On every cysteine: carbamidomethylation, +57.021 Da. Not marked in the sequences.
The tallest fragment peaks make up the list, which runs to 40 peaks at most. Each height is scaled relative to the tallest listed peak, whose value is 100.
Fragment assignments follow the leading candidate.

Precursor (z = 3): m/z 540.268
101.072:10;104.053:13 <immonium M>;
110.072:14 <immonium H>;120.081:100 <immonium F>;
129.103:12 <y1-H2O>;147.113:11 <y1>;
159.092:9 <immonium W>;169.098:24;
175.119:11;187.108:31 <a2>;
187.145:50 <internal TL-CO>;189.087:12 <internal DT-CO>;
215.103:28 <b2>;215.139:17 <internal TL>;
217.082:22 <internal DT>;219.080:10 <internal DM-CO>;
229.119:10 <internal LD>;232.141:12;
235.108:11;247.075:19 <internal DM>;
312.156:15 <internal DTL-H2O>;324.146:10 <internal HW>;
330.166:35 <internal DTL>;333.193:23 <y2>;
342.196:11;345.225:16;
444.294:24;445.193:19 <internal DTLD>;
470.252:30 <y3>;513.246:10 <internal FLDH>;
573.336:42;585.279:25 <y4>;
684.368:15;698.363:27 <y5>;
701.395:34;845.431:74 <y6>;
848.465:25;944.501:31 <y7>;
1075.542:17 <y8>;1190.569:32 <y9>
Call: VDTLDMVFLDHWK (0.99)
PTMs: none
Elemental formula: C75H111N17O21S
Theoretical neutral mass: 1617.7861 Da
Intensity explained: 75%
From protein: Catechol O-methyltransferase (COMT, P21964)
Residues: 182-194
Protein's organism: Homo sapiens
Order not shown by the fragments: V1-D2, T3-L4

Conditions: Sample from Homo sapiens. Experimental condition: material: bladder tissue; method: LC-MS/MS, Q Exactive HF. How were the ions fragmented? By HCD.